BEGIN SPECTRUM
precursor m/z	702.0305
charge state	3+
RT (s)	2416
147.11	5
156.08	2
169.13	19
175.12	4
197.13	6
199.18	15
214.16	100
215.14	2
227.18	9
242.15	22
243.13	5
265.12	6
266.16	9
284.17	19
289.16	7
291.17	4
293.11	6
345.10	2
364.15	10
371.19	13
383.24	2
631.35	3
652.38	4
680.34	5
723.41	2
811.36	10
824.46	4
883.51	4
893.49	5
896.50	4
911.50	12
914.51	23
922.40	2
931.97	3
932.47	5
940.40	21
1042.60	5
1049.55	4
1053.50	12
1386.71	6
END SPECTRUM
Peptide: (+57.02)-AIEYAIDNDKPSVTFVHK
Est. probability: 0.70
Other contenders: none
Observed mass: 2103.070 Da
Peak identities:
147.11 → y1
214.16 → a2
215.14 → internal IE-CO
242.15 → b2
243.13 → internal IE
265.12 → internal EY-CO
266.16 → y2-H2O
284.17 → y2
293.11 → internal EY
345.10 → internal DND
364.15 → internal EYA
371.19 → b3
383.24 → y3
631.35 → y5
896.50 → y8-H2O
914.51 → y8
931.97 → y16²⁺
932.47 → y16²⁺ M+1
1042.60 → y9
1386.71 → y12

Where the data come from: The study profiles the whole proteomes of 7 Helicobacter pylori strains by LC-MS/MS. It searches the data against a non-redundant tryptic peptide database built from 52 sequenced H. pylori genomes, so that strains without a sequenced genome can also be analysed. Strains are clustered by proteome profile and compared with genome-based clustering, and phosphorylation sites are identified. The sample: organism: Helicobacter pylori. Protease used: trypsin.